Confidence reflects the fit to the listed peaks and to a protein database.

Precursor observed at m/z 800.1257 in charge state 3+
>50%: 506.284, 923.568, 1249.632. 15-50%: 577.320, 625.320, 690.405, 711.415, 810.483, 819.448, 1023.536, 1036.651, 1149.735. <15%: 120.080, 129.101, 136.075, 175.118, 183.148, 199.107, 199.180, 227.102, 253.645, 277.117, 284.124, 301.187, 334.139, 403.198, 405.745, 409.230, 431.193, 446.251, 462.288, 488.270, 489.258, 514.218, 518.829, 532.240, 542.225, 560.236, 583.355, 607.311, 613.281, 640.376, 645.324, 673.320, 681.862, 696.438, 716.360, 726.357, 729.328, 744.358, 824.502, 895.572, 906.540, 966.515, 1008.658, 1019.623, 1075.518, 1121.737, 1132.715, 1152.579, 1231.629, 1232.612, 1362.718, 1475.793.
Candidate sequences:
- KGALNVGAVLILPEGFELAPPHR | firm, 99%
Mods: none
Elemental formula: C111H180N30O29
Matched intensity: 91%
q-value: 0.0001
Observed mass: 2397.355 Da
Residues whose order the peaks leave open: K1-V6, P21-H22
Fragment matches: 120.080 b3-H2O++ | 175.118 y1 | 199.107 internal PE-CO | 227.102 internal PE | 253.645 y4++ | 277.117 internal FE | 284.124 internal PEG | 334.139 internal EGF | 405.745 b9++ | 409.230 y3 | 431.193 internal PEGF | 462.288 b10++ | 488.270 y4-H2O | 489.258 y4-NH3 | 506.284 y4 | 518.829 b11++ | 560.236 internal PEGFE | 577.320 y5 | 583.355 b6 | 625.320 y11++ | 640.376 b7 | 673.320 internal PEGFEL | 681.862 y12++ | 690.405 y6 | 711.415 b8 | 810.483 b9 | 819.448 y7 | 895.572 a10 | 906.540 b10-NH3 | 923.568 b10 | 966.515 y8 | 1008.658 a11 | 1019.623 b11-NH3 | 1023.536 y9 | 1036.651 b11 | 1121.737 a12 | 1132.715 b12-NH3 | 1149.735 b12 | 1152.579 y10 | 1231.629 y11-H2O | 1232.612 y11-NH3 | 1249.632 y11 | 1362.718 y12 | 1475.793 y13

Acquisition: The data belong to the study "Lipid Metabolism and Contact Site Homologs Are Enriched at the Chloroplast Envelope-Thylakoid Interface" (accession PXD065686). Material from Lathyrus oleraceus was analysed. The study asks how lipids move from the chloroplast envelope to the thylakoid membrane, testing for direct membrane contacts. Pea chloroplast membranes were split into inner envelope and thylakoid fractions and then separated on continuous sucrose gradients. Serial gradient fractions were profiled by proteomics to find proteins enriched in an intermediate-density membrane population. Pea chloroplasts were lysed, and membranes were separated on discontinuous then continuous sucrose gradients. Fractions were TCA-precipitated, gel-loaded and digested in-gel with trypsin. Peptides were run by nano-LC-MS/MS on a CSH C18 column with an Orbitrap Eclipse and searched with Mascot. Sample details: material: chloroplast membrane fraction; extract: sucrose gradient membrane fraction, in-gel tryptic digest. Proteins were subjected to digestion with trypsin. MS/MS acquired on Orbitrap Eclipse.